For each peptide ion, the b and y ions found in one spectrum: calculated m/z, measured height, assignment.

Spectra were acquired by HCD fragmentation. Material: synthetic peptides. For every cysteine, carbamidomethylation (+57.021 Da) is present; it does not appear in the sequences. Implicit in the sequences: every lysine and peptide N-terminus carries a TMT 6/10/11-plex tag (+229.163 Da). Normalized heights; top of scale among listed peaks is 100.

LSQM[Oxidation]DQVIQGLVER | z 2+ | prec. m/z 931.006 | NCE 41
175.12 = 100 "y1"
304.16 = 11 "y2"
343.25 = 82 "b1"
403.23 = 12 "y3"
430.29 = 55 "b2"
516.31 = 11 "y4"
558.34 = 43 "b3"
573.34 = 26 "y5"
701.39 = 22 "y6"
705.38 = 4 "b4"
814.48 = 21 "y7"
820.41 = 8 "b5"
913.55 = 14 "y8"
948.47 = 11 "b6"
1041.61 = 74 "y9"
1047.53 = 7 "b7"
1156.63 = 19 "y10"
1160.62 = 2 "b8"
1557.85 = 1 "b12"

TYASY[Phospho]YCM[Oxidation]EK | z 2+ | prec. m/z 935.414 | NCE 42
331.22 = 100 "b1"
376.28 = 78 "y1"
494.28 = 69 "b2"
505.32 = 27 "y2"
565.32 = 51 "b3"
652.35 = 38 "b4"
812.38 = 2 "y4"
895.38 = 10 "b5"
1058.44 = 8 "b6"
1218.47 = 2 "y6"

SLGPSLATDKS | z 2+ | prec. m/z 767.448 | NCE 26
317.20 = 32 "b1"
430.29 = 45 "b2"
463.31 = 100 "y2"
487.31 = 38 "b3"
524.30 = 1 "y8^2+"
578.33 = 8 "y3"
609.35 = 4 "y10^2+"
671.39 = 8 "b5"
679.38 = 16 "y4"
714.93 = 47 "b10^2+"
750.42 = 24 "y5"
784.48 = 18 "b6"
855.51 = 13 "b7"
863.50 = 8 "y6"
950.54 = 4 "y7"
956.56 = 7 "b8"
1047.59 = 32 "y8"
1071.59 = 70 "b9"
1104.61 = 41 "y9"
1217.69 = 19 "y10"

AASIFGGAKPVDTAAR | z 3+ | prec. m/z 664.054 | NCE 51
175.12 = 79 "y1"
246.16 = 9 "y2"
301.21 = 65 "b1"
317.19 = 9 "y3"
372.24 = 58 "b2"
418.24 = 86 "y4"
459.28 = 100 "b3"
533.27 = 9 "y5"
572.36 = 31 "b4"
631.39 = 4 "b9^2+"
632.34 = 2 "y6"
719.43 = 10 "b5"
729.39 = 16 "y7"
776.45 = 10 "b6"
833.47 = 14 "b7"
904.51 = 6 "b8"
1418.80 = 1 "y12"

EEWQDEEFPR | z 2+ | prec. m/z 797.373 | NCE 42
175.12 = 64 "y1"
272.17 = 72 "y2"
359.21 = 76 "b1"
419.24 = 68 "y3"
488.26 = 100 "b2"
548.28 = 35 "y4"
674.33 = 39 "b3"
677.33 = 77 "y5"
792.35 = 9 "y6"
802.39 = 22 "b4"
917.42 = 64 "b5"
920.41 = 5 "y7"
1046.46 = 24 "b6"
1106.49 = 12 "y8"
1175.51 = 15 "b7"
1235.53 = 7 "y9"

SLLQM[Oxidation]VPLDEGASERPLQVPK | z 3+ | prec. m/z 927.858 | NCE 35
317.20 = 31 "b1"
376.28 = 21 "y1"
430.29 = 35 "b2"
473.33 = 100 "y2"
533.85 = 13 "y7^2+"
543.37 = 35 "b3"
572.40 = 8 "y3"
598.37 = 3 "y8^2+"
641.89 = 3 "y9^2+"
671.43 = 35 "b4"
700.46 = 3 "y4"
705.92 = 20 "y11^2+"
770.44 = 50 "y12^2+"
818.46 = 13 "b5"
827.95 = 3 "y13^2+"
884.49 = 4 "y14^2+"
910.59 = 19 "y6"
917.53 = 14 "b6"
933.02 = 54 "y15^2+"
982.55 = 15 "y16^2+"
1066.69 = 2 "y7"
1155.12 = 3 "b19^2+"
1242.70 = 4 "b9"
1410.83 = 6 "y11"
1539.87 = 7 "y12"
1654.90 = 4 "y13"
1865.03 = 16 "y15"

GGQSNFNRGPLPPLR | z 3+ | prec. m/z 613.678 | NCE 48
175.12 = 100 "y1"
193.13 = 2 "y3^2+"
241.66 = 3 "y4^2+"
287.19 = 11 "b1"
288.20 = 5 "y2"
344.21 = 18 "b2"
385.26 = 16 "y3"
472.27 = 32 "b3"
482.31 = 49 "y4"
510.31 = 3 "y9^2+"
545.78 = 19 "b8^2+"
559.30 = 19 "b4"
574.29 = 28 "b9^2+"
595.39 = 4 "y5"
622.82 = 6 "b10^2+"
673.35 = 27 "b5"
679.36 = 9 "b11^2+"
692.45 = 10 "y6"
749.47 = 16 "y7"
776.42 = 1 "b13^2+"
820.42 = 5 "b6"
934.46 = 6 "b7"

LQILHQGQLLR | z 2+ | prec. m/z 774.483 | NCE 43
175.12 = 51 "y1"
288.20 = 100 "y2"
343.25 = 12 "b1"
401.29 = 2 "y3"
417.77 = 2 "b5^2+"
471.31 = 20 "b2"
481.80 = 2 "b6^2+"
510.31 = 5 "b7^2+"
574.34 = 2 "b8^2+"
584.40 = 8 "b3"
586.37 = 2 "y5"
687.43 = 2 "b10^2+"
697.48 = 11 "b4"
714.43 = 2 "y6"
834.54 = 2 "b5"
851.48 = 5 "y7"
964.57 = 3 "y8"
1205.71 = 3 "y10"

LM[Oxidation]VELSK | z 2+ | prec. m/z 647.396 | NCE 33
343.25 = 100 "b1"
376.28 = 33 "y1"
463.31 = 36 "y2"
490.29 = 25 "b2"
576.39 = 43 "y3"
589.36 = 13 "b3"
705.43 = 29 "y4"
718.40 = 12 "b4"
804.50 = 18 "y5"
831.48 = 6 "b5"
918.52 = 4 "b6"
951.54 = 10 "y6"

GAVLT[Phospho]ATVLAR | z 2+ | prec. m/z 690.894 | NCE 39
175.12 = 100 "y1"
246.16 = 12 "y2"
287.19 = 25 "b1"
358.23 = 55 "b2"
359.24 = 19 "y3"
457.30 = 58 "b3"
458.31 = 20 "y4"
559.36 = 10 "y5"
570.38 = 32 "b4"
630.39 = 36 "y6"
1023.56 = 3 "y9"

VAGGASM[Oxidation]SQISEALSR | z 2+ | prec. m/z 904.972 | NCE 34
175.12 = 25 "y1"
262.15 = 8 "y2"
329.24 = 100 "b1"
400.28 = 50 "b2"
446.27 = 42 "y4"
457.30 = 17 "b3"
514.32 = 17 "b4"
585.36 = 25 "b5"
662.35 = 17 "y6"
672.39 = 17 "b6"
903.49 = 8 "y8"
990.52 = 8 "y9"